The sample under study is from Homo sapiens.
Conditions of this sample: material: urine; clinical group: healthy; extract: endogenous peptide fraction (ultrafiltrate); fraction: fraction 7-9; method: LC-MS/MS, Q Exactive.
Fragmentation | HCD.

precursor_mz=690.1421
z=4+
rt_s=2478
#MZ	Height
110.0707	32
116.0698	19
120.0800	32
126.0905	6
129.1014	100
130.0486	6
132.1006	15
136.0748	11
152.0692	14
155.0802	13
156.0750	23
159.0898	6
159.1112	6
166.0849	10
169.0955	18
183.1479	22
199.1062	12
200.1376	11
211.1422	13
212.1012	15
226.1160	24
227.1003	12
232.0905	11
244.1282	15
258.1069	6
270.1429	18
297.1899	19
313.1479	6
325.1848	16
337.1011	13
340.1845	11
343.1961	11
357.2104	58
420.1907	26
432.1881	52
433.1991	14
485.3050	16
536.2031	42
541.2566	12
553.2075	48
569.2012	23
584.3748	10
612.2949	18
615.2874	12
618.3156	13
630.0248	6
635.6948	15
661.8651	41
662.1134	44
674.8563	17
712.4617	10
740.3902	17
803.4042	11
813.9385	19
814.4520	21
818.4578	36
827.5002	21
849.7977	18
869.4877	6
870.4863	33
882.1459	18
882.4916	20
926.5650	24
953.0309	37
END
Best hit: IPGGLSEAKPATPEIQEIVDKVKPQL
Assignment confidence: 99%
Modifications: none; Share of listed intensity explained: 40%; Cleavages seen: 13 of 25; From protein: Cystatin-A (CSTA, P01040); Position in protein: 2-27; Taxon: Homo sapiens
Assignments: {"y1": 132.10, "y3": 357.21, "y4": 485.31, "y5": 584.37, "y6": 712.46, "y7": 827.50, "y8": 926.57, "y14^2": 818.46, "y17^2": 953.03, "y17^3": 635.69, "y24^3": 849.80, "y25^3": 882.15, "y25^4": 661.87, "b2": 211.14, "b4": 325.18, "b14^2": 674.86, "y3-NH3": 340.18, "a2": 183.15, "a4": 297.19, "int. PGG": 212.10, "int. PAT": 270.14, "int. VDK": 343.20, "int. PGGLSE": 541.26, "y25^4+i": 662.11}